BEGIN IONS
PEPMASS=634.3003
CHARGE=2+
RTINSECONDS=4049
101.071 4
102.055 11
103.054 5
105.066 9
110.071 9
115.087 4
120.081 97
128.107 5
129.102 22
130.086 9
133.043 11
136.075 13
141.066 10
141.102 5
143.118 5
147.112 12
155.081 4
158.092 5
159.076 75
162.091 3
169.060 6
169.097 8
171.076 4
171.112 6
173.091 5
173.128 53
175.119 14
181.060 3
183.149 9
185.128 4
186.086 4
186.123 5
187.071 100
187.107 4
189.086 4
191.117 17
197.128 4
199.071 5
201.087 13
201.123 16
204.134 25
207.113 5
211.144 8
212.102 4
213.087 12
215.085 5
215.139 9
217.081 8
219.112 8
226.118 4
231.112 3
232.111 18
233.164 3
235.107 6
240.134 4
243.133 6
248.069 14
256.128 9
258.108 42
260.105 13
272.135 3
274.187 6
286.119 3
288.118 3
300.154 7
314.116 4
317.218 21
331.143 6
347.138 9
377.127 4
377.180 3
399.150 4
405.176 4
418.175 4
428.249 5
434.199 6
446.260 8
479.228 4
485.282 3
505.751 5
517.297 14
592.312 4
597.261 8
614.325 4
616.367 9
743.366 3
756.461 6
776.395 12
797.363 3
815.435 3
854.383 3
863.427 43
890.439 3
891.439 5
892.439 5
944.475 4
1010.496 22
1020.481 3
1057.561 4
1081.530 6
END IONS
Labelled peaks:
* 147.112 = y(1) +K
* 204.134 = y(2) +G
* 317.218 = y(3) +L
* 446.260 = y(4) +E
* 517.297 = y(5) +A
* 616.367 = y(6) +V
* 776.395 = y(7) +C[Carbamidomethyl]
* 863.427 = y(8) +S
* 1010.496 = y(9) +F
* 505.751 = y(9) 2+
* 1081.530 = y(10) +A
* 187.071 = b(2) +DA
* 258.108 = b(3) +A
* 405.176 = b(4) +F
* 129.102 = y(1)-H2O
* 130.086 = y(1)-NH3
* 186.123 = y(2)-H2O
* 187.107 = y(2)-NH3
* 428.249 = y(4)-H2O
* 169.060 = b(2)-H2O
* 159.076 = a(2)
* 377.180 = a(4)
* 143.118 = int VA-CO
* 171.112 = int VA
* 173.091 = int AE-CO
* 191.117 = int AF-CO
* 201.087 = int AE
* 207.113 = int FS-CO
* 215.139 = int EL-CO
* 219.112 = int AF
* 232.111 = int C[Carbamidomethyl]V-CO
* 235.107 = int FS
* 243.133 = int EL
* 248.069 = int SC[Carbamidomethyl]
* 260.105 = int C[Carbamidomethyl]V
* 300.154 = int VAE
* 331.143 = int C[Carbamidomethyl]VA
* 347.138 = int SC[Carbamidomethyl]V
* 418.175 = int SC[Carbamidomethyl]VA
* 102.055 = immonium E
* 120.081 = immonium F
* 133.043 = immonium C(cam)
Possible peptides:
#1 DAAFSC[Carbamidomethyl]VAELGK	confident
Chemical formula: C54H86N14O19S
Theoretical neutral mass: 1266.5914 Da
Error: -4.2 ppm
Cleavages seen: 10 of 11
From protein: V-type proton ATPase subunit a (bma-vha-5, A0A0H5S154)
Location: 20-31
Species: Brugia malayi
Neutral mass: 1266.586 Da
Residues whose order the peaks leave open: D1-A2

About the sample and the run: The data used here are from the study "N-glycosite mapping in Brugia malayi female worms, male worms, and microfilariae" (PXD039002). This sample is of Brugia malayi origin. Conditions of this sample: material: microfilariae; time: microfilariae; treatment: PNGase F deglycosylation in 18O water; extract: total tryptic peptides (no enrichment). The peptides result from digestion with trypsin. Which instrument and fragmentation? Q Exactive and HCD.